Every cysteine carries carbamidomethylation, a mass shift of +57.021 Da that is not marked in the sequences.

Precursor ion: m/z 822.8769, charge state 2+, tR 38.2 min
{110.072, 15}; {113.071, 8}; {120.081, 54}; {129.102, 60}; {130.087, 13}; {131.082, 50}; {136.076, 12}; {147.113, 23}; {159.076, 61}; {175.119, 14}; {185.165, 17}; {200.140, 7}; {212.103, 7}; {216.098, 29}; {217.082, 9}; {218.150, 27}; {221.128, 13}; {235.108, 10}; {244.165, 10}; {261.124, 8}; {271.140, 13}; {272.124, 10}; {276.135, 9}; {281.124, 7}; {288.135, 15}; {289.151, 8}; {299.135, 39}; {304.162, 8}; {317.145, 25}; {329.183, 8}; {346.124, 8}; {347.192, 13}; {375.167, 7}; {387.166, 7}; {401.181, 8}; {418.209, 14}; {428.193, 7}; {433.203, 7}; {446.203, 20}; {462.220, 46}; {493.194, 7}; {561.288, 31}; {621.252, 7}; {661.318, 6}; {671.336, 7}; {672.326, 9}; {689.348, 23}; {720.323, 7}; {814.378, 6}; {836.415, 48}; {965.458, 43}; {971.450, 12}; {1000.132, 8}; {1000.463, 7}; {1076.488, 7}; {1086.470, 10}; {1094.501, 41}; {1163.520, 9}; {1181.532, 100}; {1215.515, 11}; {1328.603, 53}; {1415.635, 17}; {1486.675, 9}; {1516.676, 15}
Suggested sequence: SAGTFSEEFQVDEAK (confidence 99%)
Calculated mass: 1643.7315 Da; Precursor error: +4.7 ppm; Intensity explained: 74%; Cleavages seen: 13 of 14; Neutral mass: 1643.739 Da
Peak annotations: [(120.081, "Imm-F"), (129.102, "y1-H2O"), (130.087, "y1-NH3"), (131.082, "a2"), (147.113, "y1"), (159.076, "b2"), (200.140, "y2-H2O"), (216.098, "b3"), (217.082, "int(SE)"), (218.150, "y2"), (235.108, "int(FS)"), (276.135, "int(FQ)"), (289.151, "a4"), (299.135, "b4-H2O"), (317.145, "b4"), (329.183, "y3-H2O"), (346.124, "int(SEE)"), (347.192, "y3"), (446.203, "b5-H2O"), (462.220, "y4"), (493.194, "int(FSEE)"), (561.288, "y5"), (671.336, "y6-H2O"), (672.326, "y6-NH3"), (689.348, "y6"), (836.415, "y7"), (965.458, "y8"), (1076.488, "y9-H2O"), (1094.501, "y9"), (1163.520, "y10-H2O"), (1181.532, "y10"), (1328.603, "y11"), (1486.675, "y13")]
Probably mixed in: KTSLEDFYLDEER (2+), giving y1 175.119, y2 304.162, y3 433.203, y5 661.318, y7 971.450, y8 1086.470, y9 1215.515, y11 1415.635, y12 1516.676

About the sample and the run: Digested with trypsin. Instrument of acquisition: Q Exactive HF-X.